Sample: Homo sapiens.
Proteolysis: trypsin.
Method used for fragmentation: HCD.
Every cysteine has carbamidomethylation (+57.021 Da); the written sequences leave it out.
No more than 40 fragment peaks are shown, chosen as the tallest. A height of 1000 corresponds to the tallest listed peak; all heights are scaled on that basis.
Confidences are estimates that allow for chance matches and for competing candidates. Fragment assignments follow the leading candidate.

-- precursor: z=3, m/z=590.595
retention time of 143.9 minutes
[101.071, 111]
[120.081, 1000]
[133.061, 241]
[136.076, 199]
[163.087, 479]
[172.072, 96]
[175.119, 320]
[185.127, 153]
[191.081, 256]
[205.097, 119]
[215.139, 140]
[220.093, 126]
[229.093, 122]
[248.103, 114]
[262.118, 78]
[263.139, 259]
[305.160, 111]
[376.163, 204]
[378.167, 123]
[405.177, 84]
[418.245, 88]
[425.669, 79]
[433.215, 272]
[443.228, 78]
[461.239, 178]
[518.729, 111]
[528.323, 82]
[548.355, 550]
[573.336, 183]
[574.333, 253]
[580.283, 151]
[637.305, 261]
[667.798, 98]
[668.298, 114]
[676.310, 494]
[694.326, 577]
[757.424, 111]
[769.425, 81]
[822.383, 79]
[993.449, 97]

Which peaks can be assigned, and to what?
  175.119 y1
  433.215 y4
  580.283 y5
  637.305 y6
  694.326 y7
  822.383 y8
  993.449 y10
  676.310 y14++
  191.081 b1
  248.103 b2
  667.798 y14-NH3++
  163.087 a1
  172.072 int. GN
  205.097 int. GF
  229.093 int. GGN
  262.118 int. GGF
  376.163 int. GFGN
  101.071 imm Q
  120.081 imm F
  668.298 y14-NH3++ 13C

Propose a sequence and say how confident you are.
(+43.01)-FGGNPGGFGNQGGFGNSR, probability 0.99

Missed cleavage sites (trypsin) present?
No.

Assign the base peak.
The ion observed at m/z 120.081 is imm F. It represents the immonium ion of phenylalanine.

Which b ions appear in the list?
b1 and b2.